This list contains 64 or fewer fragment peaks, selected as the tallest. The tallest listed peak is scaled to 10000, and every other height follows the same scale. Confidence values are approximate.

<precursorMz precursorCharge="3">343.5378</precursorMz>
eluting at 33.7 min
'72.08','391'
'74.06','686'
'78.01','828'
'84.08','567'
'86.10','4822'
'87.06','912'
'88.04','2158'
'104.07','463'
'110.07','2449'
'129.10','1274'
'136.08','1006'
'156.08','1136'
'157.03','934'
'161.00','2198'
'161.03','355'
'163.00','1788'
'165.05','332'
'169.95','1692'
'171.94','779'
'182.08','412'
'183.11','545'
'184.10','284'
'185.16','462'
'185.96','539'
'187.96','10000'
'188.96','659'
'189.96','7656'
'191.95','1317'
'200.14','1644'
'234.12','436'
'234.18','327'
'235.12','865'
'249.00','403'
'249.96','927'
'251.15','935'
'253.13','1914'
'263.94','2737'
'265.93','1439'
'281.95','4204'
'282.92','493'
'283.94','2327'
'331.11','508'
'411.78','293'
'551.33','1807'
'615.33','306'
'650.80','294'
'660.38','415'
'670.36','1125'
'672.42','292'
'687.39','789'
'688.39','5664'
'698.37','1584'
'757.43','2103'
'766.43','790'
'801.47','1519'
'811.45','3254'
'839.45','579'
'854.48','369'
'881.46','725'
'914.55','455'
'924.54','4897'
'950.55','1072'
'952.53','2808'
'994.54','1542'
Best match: NLIHGLKPH 0.99
Formula: C47H77N15O11
Precursor error: -1.1 ppm
Explained intensity: 24%
Protein's organism: Homo sapiens
Neutral mass: 1027.592 Da
Stretches of unproven order: G5-K7
Assignments: y1 at 156.08; y2 at 253.13; y5 at 551.33; y6 at 688.39; y7 at 801.47; y8 at 914.55; y2-H2O at 235.12; a1 at 87.06; a2 at 200.14; imm(K-NH3) at 84.08; imm(L/I) at 86.10; imm(H) at 110.07

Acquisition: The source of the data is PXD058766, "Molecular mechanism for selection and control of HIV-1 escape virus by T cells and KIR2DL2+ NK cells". Species listed for the study: Homo sapiens and Human immunodeficiency virus 1. Conditions of this sample: strain: CD4.221-C*12:02; material: B lymphoblastoid cells; treatment: HIV-1 NL4-3 infection; genotype: virus wild type; time: 3 days post infection; extract: HLA class I peptides (W6/32 immunoprecipitation); fraction: odd fraction pool. The spectra come from peptides that were not subjected to protease digestion. MS used: Q Exactive HF.